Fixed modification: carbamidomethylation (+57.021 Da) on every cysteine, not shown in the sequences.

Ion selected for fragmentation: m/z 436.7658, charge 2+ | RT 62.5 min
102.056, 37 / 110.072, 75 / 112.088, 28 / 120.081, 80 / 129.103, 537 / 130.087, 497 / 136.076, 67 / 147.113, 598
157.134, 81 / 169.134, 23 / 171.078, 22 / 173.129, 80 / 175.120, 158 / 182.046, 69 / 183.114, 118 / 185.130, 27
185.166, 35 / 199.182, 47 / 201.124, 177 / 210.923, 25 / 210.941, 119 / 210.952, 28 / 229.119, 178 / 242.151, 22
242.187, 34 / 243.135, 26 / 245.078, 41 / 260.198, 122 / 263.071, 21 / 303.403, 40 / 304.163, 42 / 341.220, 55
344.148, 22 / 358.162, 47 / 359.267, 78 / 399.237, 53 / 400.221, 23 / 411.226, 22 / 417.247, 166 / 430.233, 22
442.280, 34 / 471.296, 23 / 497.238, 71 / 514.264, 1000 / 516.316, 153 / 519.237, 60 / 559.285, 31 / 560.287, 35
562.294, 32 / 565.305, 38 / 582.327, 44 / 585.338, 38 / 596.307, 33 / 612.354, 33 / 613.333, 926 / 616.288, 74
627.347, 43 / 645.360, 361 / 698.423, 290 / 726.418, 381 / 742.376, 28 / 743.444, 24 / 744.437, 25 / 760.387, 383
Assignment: RLEDVIK (confidence 95%)
Modified residues: none
Chemical formula: C38H69N11O12
Theoretical neutral mass: 871.5127 Da
Mass error: +5.0 ppm
Matched intensity: 60%
Bond coverage: 4 of 6
Protein's organism: Drosophila melanogaster
Peak assignments: {"imm E": 102.056, "imm R-NH3": 112.088, "y1-H2O+": 129.103, "y1-NH3+": 130.087, "y1+": 147.113, "y2-H2O+": 242.187, "internal-LE": 243.135, "internal-ED": 245.078, "y2+": 260.198, "internal-EDV": 344.148, "internal-LED": 358.162, "y3+": 359.267, "b3+": 399.237, "b4-NH3+": 497.238, "b4+": 514.264, "a5+": 585.338, "b5-NH3+": 596.307, "b5+": 613.333, "a6+": 698.423, "b6+": 726.418}

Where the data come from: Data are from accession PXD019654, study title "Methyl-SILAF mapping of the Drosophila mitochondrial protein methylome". Taxonomy: Drosophila melanogaster. Proteins were subjected to digestion with trypsin. Dissociation method: HCD.